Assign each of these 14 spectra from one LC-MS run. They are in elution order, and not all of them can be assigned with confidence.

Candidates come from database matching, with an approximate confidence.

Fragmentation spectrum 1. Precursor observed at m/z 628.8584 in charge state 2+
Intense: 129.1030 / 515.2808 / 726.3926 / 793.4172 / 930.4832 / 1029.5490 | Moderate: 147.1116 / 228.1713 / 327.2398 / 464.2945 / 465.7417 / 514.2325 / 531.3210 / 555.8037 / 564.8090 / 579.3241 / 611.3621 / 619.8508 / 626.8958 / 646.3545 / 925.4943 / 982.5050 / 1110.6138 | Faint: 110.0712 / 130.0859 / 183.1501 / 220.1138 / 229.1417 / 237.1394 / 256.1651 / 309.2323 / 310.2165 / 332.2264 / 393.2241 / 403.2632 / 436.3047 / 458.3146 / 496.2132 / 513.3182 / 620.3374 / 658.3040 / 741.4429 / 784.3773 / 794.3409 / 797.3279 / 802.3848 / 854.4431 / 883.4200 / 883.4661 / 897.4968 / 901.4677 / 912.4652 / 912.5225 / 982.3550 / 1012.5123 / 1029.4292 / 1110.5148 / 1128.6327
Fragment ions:
147.1116: y1 +K
332.2264: y3 +GK
403.2632: y4 +A
531.3210: y5 +Q
646.3545: y6 +D
793.4172: y7 +F
930.4832: y8 +H
465.7417: y8 2+
1029.5490: y9 +V
515.2808: y9 2+
579.3241: y10 2+ +K
228.1713: b2 +VK
327.2398: b3 +V
464.2945: b4 +H
611.3621: b5 +F
726.3926: b6 +D
854.4431: b7 +Q
925.4943: b8 +A
982.5050: b9 +G
1110.6138: b10 +K
555.8037: b10 2+
129.1030: y1-H2O
130.0859: y1-NH3
912.4652: y8-H2O
1012.5123: y9-NH3
309.2323: b3-H2O
310.2165: b3-NH3
436.3047: a4
897.4968: a8
619.8508: parent-H2O 2+
620.3374: parent-NH3 2+
110.0712: immonium H
Putative peptide: VKVHFDQAGKK
Match probability: 0.99
Precursor mass error: -1.2 ppm
Cleavages seen: 10 of 10
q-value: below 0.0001

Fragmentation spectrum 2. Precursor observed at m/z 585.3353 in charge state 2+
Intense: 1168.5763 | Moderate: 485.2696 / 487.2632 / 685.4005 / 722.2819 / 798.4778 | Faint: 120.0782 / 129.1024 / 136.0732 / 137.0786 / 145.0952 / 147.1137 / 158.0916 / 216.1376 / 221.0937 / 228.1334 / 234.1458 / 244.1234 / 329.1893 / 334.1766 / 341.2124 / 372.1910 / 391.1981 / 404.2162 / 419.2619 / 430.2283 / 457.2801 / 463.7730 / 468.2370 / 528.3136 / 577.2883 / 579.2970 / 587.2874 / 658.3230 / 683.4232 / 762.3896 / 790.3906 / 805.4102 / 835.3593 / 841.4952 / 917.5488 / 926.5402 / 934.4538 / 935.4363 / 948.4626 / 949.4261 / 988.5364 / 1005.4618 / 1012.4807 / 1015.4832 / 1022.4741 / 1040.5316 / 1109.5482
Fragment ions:
329.1893: y3 +PGR
487.2632: y5 +GT
685.4005: y7 +VV
798.4778: y8 +I
926.5402: y9 +Q
463.7730: y9 2+
372.1910: b4
485.2696: b5 +I
158.0916: y1-NH3
468.2370: b5-NH3
216.1376: a3
Putative peptide: SGVQIVVGTPGR
Match probability: 0.90
Precursor mass error: -0.3 ppm
Cleavages seen: 5 of 11
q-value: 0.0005

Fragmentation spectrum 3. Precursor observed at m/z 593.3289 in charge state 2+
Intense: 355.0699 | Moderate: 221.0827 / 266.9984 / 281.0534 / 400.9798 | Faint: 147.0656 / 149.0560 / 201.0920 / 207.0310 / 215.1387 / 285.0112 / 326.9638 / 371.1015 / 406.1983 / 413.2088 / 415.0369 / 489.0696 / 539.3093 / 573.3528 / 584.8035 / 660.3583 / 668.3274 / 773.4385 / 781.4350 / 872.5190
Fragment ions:
660.3583: y5
773.4385: y6 +I
413.2088: b5
Putative peptide: GGGQIIPTMRR
Match probability: 0.60

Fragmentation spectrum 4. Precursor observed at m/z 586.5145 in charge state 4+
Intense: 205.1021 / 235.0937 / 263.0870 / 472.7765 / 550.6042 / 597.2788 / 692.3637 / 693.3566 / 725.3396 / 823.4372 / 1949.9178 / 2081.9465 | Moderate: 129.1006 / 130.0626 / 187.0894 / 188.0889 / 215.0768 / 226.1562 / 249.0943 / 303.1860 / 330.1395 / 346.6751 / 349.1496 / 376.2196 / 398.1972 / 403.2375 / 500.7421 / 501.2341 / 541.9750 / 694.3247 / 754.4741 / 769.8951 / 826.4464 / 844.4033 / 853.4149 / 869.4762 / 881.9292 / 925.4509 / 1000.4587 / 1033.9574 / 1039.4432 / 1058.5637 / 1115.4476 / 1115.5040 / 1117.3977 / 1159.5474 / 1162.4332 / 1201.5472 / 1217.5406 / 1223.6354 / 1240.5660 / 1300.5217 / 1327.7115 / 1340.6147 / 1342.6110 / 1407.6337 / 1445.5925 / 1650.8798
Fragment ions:
725.3396: y5
1000.4587: y8 +GAF
500.7421: y8 2+
1115.5040: y9 +D
1949.9178: y17
694.3247: y18 3+ +M
263.0870: b2 +MM
129.1006: y1-H2O
925.4509: y7-H2O
844.4033: y14-NH3 2+
235.0937: a2
Putative peptide: MMMTSGQAVKYDGAFDC[Carbamidomethyl]FRK
Match probability: 0.90
Precursor mass error: -1.2 ppm
Cleavages seen: 5 of 19
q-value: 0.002

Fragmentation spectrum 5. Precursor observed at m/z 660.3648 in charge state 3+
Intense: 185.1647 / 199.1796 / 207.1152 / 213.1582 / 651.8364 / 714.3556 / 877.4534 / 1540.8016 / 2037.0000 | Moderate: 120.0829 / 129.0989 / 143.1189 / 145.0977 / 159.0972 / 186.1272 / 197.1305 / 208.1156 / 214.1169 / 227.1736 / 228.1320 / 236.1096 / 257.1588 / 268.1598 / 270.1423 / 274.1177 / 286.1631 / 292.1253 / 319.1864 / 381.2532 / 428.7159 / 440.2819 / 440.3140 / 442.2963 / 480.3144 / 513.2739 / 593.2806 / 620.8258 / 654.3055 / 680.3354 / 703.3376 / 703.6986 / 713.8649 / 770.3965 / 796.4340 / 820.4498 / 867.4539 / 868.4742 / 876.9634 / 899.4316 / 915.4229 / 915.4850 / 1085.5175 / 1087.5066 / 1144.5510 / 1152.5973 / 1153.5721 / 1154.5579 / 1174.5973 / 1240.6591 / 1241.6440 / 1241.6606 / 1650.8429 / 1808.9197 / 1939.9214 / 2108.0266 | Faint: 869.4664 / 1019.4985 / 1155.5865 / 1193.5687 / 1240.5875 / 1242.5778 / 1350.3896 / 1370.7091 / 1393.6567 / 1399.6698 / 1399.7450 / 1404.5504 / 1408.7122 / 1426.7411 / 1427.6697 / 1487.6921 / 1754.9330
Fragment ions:
915.4850: y8
1240.6591: y11 +PID
620.8258: y11 2+
1426.7411: y13 +GE
713.8649: y13 2+
770.3965: y14 2+ +I
876.9634: y16 2+ +NV
227.1736: b2 +II
440.2819: b4 +NV
1408.7122: y13-H2O
199.1796: a2
Putative peptide: IINVIGEPIDERGPIESK
Match probability: 0.90
Precursor mass error: -0.5 ppm
Cleavages seen: 5 of 17
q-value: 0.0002

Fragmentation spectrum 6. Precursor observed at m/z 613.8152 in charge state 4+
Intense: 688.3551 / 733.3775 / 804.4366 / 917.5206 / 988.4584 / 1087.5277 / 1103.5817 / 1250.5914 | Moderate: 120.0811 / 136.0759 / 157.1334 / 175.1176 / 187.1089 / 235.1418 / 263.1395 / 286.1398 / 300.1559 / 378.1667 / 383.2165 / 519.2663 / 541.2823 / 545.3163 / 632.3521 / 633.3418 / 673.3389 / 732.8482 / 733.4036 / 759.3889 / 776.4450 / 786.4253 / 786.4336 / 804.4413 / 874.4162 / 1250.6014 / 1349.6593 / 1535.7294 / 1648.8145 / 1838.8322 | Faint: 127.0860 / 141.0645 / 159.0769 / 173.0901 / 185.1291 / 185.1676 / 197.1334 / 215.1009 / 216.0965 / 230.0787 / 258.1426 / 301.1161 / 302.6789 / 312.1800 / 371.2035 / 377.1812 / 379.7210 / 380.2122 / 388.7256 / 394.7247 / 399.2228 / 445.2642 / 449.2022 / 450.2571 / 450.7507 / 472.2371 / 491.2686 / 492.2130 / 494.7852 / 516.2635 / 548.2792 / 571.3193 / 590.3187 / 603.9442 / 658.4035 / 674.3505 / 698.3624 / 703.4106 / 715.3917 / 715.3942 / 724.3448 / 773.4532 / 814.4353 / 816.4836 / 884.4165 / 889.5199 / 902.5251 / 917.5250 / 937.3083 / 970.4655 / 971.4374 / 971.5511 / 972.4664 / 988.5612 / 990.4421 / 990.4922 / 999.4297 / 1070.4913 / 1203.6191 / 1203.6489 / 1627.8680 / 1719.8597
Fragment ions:
175.1176: y1 +R
312.1800: y2 +H
383.2165: y3 +A
541.2823: y5 +GT
688.3551: y6 +F
759.3889: y7 +A
874.4162: y8 +D
988.4584: y9 +N
1087.5277: y10 +V
1250.5914: y11 +Y
1349.6593: y12 +V
732.8482: y13 2+ +D
1535.7294: y14 +A
1648.8145: y15 +L
1719.8597: y16 +A
516.2635: y19 4+ +QLT
519.2663: b4
632.3521: b5 +L
733.4036: b6 +T
804.4366: b7 +A
917.5206: b8 +L
988.5612: b9 +A
494.7852: b9 2+
1103.5817: b10 +D
970.4655: y9-H2O
971.4374: y9-NH3
1070.4913: y10-NH3
724.3448: y13-NH3 2+
715.3917: b6-H2O
786.4253: b7-H2O
450.2571: b8-H2O 2+
450.7507: b8-NH3 2+
674.3505: b12-H2O 2+
776.4450: a7
889.5199: a8
141.0645: internal GT-H2O
157.1334: internal AL-CO
159.0769: internal GT
173.0901: internal TA
185.1291: internal AL
187.1089: internal DV-CO
215.1009: internal DV
216.0965: internal SQ
230.0787: internal ND
235.1418: internal VY-CO
263.1395: internal VY
286.1398: internal ADV
300.1559: internal LAD
301.1161: internal NDA
377.1812: internal YVN
378.1667: internal DVY
399.2228: internal LADV
449.2022: internal ADVY
492.2130: internal YVND
120.0811: immonium F
136.0759: immonium Y
Putative peptide: FRSQLTALADVYVNDAFGTAHR
Match probability: 0.99
Precursor mass error: +0.9 ppm
Cleavages seen: 18 of 21
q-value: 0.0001

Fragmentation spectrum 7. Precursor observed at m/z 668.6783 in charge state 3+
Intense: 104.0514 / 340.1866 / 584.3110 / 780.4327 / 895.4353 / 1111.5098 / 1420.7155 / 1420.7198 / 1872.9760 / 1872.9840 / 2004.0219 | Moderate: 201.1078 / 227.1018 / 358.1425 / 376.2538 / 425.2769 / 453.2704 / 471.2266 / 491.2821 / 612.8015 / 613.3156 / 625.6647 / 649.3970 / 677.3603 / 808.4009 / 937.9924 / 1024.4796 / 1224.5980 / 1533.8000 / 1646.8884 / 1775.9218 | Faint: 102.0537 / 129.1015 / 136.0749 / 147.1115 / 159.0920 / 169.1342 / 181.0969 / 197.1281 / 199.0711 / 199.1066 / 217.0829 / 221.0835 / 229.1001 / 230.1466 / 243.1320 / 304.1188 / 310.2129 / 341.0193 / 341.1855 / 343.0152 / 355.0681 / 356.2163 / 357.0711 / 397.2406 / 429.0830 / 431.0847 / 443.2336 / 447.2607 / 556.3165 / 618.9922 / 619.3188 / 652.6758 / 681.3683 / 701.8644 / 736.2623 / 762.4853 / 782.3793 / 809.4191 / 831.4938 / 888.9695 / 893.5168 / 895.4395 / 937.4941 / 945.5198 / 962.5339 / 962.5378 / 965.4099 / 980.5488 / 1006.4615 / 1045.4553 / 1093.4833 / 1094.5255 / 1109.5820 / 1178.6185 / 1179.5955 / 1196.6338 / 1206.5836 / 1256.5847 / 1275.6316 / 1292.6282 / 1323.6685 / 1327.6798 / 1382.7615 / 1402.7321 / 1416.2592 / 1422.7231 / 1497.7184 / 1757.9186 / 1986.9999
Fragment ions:
147.1115: y1 +K
376.2538: y3 +TK
491.2821: y4 +D
677.3603: y5 +W
808.4009: y6 +M
895.4353: y7 +S
1024.4796: y8 +E
1111.5098: y9 +S
1224.5980: y10 +L
612.8015: y10 2+
1323.6685: y11 +V
1420.7155: y12 +P
1533.8000: y13 +I
1646.8884: y14 +L
1775.9218: y15 +E
1872.9760: y16 +P
229.1001: b2 +MP
358.1425: b3 +E
471.2266: b4 +L
584.3110: b5 +I
681.3683: b6 +P
780.4327: b7 +V
893.5168: b8 +L
980.5488: b9 +S
1109.5820: b10 +E
1196.6338: b11 +S
1327.6798: b12 +M
129.1015: y1-H2O
1006.4615: y8-H2O
1206.5836: y10-H2O
701.8644: y12-H2O 2+
1757.9186: y15-H2O
962.5378: b9-H2O
1178.6185: b11-H2O
201.1078: a2
443.2336: a4
556.3165: a5
2004.0219: parent
169.1342: internal PV-CO
197.1281: internal PV
199.0711: internal SE-H2O
199.1066: internal PE-CO
217.0829: internal SE
227.1018: internal PE
243.1320: internal EL
310.2129: internal IPV
340.1866: internal PEL
356.2163: internal ELI
453.2704: internal PELI
613.3156: internal PVLSES
649.3970: internal PELIPV
102.0537: immonium E
104.0514: immonium M
159.0920: immonium W
Putative peptide: MPELIPVLSESMWDTKK
Match probability: 0.99
Precursor mass error: +1.1 ppm
Cleavages seen: 15 of 16
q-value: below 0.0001

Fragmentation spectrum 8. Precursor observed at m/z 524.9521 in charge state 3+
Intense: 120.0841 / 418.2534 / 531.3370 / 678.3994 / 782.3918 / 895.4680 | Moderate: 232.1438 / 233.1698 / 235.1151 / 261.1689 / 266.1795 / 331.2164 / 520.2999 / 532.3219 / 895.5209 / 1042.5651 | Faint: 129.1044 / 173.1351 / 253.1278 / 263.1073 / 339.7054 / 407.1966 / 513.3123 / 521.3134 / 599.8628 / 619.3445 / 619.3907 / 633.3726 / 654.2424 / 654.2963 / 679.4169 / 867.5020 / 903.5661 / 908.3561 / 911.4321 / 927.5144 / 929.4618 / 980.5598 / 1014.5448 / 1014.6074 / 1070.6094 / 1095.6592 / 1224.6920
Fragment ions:
232.1438: y2 +GR
331.2164: y3 +V
531.3370: y5 +LS
678.3994: y6 +F
339.7054: y6 2+
263.1073: b2 +DF
895.4680: b7
407.1966: internal KDY
120.0841: immonium F
Putative peptide: DFLKDYIFLSVGR
Match probability: 0.90
Precursor mass error: -0.2 ppm
Cleavages seen: 5 of 12
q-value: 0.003

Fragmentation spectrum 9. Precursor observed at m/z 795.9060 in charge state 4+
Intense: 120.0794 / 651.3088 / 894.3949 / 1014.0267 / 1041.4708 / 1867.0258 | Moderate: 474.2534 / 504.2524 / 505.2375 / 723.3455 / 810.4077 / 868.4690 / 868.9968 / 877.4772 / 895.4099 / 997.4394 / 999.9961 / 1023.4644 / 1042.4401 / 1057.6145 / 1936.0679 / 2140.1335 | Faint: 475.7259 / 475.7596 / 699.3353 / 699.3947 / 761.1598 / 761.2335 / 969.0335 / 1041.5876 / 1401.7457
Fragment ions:
651.3088: y5
894.3949: y8 +GDA
1041.4708: y9 +F
1401.7457: y24 2+
1057.6145: b10
877.4772: b16 2+
1867.0258: b17 +I
1014.0267: b18 2+ +C[Carbamidomethyl]
2140.1335: b19 +I
1023.4644: y9-H2O
868.4690: b16-H2O 2+
120.0794: immonium F
Putative peptide: FSGSLKLPQVPRPNMTIC[Carbamidomethyl]IFGDAFDVDR
Match probability: 0.90
Precursor mass error: +1.7 ppm
Cleavages seen: 8 of 27
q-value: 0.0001

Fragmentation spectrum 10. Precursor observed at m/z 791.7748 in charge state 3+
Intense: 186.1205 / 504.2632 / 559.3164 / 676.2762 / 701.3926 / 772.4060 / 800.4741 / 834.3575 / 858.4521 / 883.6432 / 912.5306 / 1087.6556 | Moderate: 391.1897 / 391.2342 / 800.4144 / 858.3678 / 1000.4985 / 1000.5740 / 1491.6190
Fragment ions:
559.3164: y5
701.3926: y7 +AA
800.4741: y8 +V
1000.5740: y10 +TV
186.1205: b2 +KG
912.5306: b9
391.2342: b8-NH3 2+
Putative peptide: KGFAIPAINVTSSSTVVAALEAAR
Match probability: 0.90
Precursor mass error: -1.6 ppm
Cleavages seen: 6 of 23
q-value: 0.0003

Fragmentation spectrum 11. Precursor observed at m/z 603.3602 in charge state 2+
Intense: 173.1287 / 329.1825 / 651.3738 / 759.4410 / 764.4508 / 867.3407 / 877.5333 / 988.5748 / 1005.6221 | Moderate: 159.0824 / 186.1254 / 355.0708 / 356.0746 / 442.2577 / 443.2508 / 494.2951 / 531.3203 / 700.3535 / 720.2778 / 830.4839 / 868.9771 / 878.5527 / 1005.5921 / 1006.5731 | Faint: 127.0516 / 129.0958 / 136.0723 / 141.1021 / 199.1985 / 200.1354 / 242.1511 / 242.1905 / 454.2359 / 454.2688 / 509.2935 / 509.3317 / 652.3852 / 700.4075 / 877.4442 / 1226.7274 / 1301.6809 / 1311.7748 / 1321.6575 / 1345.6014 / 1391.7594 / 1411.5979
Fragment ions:
651.3738: y5
764.4508: y6 +L
877.5333: y7 +L
1005.5921: y8 +Q
329.1825: b3 +SLQ
442.2577: b4 +L
988.5748: y8-NH3
494.2951: y8-H2O 2+
173.1287: a2
136.0723: immonium Y
Putative peptide: SLQLLDYLIK
Match probability: 0.90
Precursor mass error: -0.7 ppm
Cleavages seen: 4 of 9
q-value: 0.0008

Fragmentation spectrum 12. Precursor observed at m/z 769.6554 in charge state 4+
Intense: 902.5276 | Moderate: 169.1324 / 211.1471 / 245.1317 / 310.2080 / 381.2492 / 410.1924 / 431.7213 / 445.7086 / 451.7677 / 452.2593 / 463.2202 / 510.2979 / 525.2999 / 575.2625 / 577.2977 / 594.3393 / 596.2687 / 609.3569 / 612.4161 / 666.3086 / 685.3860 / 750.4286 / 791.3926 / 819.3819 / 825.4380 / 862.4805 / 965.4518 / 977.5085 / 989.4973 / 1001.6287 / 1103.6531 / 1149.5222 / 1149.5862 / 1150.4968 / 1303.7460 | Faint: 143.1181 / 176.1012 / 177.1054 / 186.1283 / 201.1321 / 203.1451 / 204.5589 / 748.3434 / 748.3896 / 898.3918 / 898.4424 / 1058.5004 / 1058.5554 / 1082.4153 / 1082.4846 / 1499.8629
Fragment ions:
902.5276: y8
451.7677: y8 2+
1001.6287: y9 +V
1303.7460: y12 +NST
1499.8629: y14 +PV
750.4286: y14 2+
748.3434: b8
819.3819: b9 +A
410.1924: b9 2+
445.7086: b10 2+ +A
989.4973: b11 +V
1149.5222: b12 +C[Carbamidomethyl]
575.2625: b12 2+
186.1283: a3
381.2492: internal PIVA
510.2979: internal PIVAE
Putative peptide: AAADHAPNAAVC[Carbamidomethyl]IISNPVNSTVPIVAEVFK
Match probability: 0.90
Precursor mass error: +2.1 ppm
Cleavages seen: 9 of 29
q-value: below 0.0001

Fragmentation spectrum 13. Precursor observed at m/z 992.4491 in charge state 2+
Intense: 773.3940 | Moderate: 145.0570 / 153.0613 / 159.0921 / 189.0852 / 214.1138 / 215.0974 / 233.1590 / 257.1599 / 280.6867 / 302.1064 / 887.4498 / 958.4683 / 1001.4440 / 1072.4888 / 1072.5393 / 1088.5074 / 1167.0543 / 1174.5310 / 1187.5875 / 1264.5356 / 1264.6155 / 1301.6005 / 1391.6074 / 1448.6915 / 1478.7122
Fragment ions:
773.3940: y6
1072.5393: y9 +ADL
1187.5875: y10 +D
1301.6005: y11 +N
1448.6915: y12 +F
159.0921: immonium W
Putative peptide: FDWSFNDADLPVDTWR
Match probability: 0.90
Precursor mass error: +1.9 ppm
Cleavages seen: 5 of 15
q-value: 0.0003

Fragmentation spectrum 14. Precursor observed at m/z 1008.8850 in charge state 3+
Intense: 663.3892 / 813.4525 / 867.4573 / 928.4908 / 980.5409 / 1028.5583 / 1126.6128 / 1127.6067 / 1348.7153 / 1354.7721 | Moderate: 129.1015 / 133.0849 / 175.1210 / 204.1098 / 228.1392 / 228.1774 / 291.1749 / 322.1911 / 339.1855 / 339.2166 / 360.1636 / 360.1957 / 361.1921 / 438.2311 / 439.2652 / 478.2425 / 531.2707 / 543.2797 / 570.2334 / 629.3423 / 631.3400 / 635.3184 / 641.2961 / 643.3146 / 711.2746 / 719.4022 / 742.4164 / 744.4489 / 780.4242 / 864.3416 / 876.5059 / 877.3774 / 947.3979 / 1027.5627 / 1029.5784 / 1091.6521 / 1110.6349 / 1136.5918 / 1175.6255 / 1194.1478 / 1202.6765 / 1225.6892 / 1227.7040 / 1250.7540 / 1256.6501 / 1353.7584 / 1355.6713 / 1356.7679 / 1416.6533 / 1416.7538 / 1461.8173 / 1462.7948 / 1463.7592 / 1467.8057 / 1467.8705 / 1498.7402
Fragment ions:
175.1210: y1 +R
629.3423: y6
742.4164: y7 +I
813.4525: y8 +A
928.4908: y9 +D
1027.5627: y10 +V
1126.6128: y11 +V
1225.6892: y12 +V
1353.7584: y13 +Q
322.1911: b3 +HAL
663.3892: b6 +EIV
876.5059: b8 +NV
1348.7153: b25 2+
1416.7538: b27-H2O 2+
Putative peptide: HALEIVNVLTEQNPIQVVVDAIVNSGPR
Match probability: 0.90
Precursor mass error: -2.4 ppm
Cleavages seen: 13 of 27
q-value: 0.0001

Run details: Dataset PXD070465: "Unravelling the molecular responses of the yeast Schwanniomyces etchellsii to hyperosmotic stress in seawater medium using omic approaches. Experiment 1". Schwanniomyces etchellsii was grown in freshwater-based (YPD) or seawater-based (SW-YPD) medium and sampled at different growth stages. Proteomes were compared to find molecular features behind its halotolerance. Protease for the digest: trypsin. The data come from TripleTOF 6600+.